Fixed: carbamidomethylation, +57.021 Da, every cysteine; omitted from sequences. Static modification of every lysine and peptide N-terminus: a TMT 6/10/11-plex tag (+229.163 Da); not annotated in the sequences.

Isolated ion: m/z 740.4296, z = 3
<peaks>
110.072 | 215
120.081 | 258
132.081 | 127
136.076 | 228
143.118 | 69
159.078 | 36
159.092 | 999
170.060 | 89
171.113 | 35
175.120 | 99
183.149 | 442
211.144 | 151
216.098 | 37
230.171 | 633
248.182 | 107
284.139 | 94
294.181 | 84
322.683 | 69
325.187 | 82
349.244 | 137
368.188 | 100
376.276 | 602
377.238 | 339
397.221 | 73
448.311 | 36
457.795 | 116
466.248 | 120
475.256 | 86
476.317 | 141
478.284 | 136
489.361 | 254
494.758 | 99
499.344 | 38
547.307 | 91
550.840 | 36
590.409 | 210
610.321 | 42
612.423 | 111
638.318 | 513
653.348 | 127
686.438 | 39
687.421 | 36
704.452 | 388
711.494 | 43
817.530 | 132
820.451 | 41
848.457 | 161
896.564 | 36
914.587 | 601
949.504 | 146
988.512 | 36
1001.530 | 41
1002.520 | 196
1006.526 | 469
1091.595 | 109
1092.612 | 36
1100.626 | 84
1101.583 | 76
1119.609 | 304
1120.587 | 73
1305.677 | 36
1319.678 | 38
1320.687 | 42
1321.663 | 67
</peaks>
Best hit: FTCPLTGIWPINTLK (near certain, 99%)
PTMs: only the fixed ones
Molecular formula: C99[13C]8H169N21[15N]2O25S
Monoisotopic mass: 2218.2590 Da
Precursor error: +3.6 ppm
Matched intensity: 73%
Source protein: Beta-2-glycoprotein 1 (APOH, A0ABI7X0V5)
Position in protein: 64-78
Species: Felis catus
Order not fixed by the main ion series: P4-L5
Peak assignments: 120.081 = immonium F | 143.118 = int(GI-CO) | 159.078 = int(TG) | 159.092 = immonium W | 171.113 = int(GI) | 183.149 = int(PL-CO) | 211.144 = int(PL) | 216.098 = int(NT) | 230.171 = whole tag | 284.139 = int(WP) | 325.187 = int(PIN) | 349.244 = a1 | 376.276 = y1 | 377.238 = b1 | 397.221 = int(IWP) | 457.795 = y6²⁺ | 478.284 = b2 | 489.361 = y2 | 550.840 = y7²⁺ | 590.409 = y3 | 610.321 = a3 | 638.318 = b3 | 686.438 = y4-H2O | 687.421 = y4-NH3 | 704.452 = y4 | 817.530 = y5 | 848.457 = b5 | 914.587 = y6 | 949.504 = b6 | 988.512 = b7-H2O | 1006.526 = b7 | 1119.609 = b8 | 1305.677 = b9

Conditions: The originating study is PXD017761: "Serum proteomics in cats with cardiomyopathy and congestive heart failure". Origin (species): Felis catus. Sample details: material: serum. Peptides were produced with trypsin as the protease. Which instrument? Q Exactive.